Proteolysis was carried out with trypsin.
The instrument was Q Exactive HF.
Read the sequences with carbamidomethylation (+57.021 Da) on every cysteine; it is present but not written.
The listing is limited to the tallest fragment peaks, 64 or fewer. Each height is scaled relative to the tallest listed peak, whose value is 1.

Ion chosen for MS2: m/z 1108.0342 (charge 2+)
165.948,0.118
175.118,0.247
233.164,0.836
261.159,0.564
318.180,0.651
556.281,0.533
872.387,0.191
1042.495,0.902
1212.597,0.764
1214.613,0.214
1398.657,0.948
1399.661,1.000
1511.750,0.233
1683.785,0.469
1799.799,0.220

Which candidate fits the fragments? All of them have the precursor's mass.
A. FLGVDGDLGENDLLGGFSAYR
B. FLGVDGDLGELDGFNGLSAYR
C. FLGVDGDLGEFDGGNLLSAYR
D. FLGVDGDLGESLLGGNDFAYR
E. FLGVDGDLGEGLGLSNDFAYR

The peptide is FLGVDGDLGEGLGLSNDFAYR (E). Matches among the b and y ions: 7 for A, 7 for B, 7 for C, 8 for D and 10 for E.

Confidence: 99%
Fragment assignments:
175.12  y1
556.28  y4
872.39  y7
1042.50  y9
1212.60  y11
1398.66  y13
1511.75  y14
1683.79  y16
261.16  b2
318.18  b3
233.16  a2
1399.66  y13+i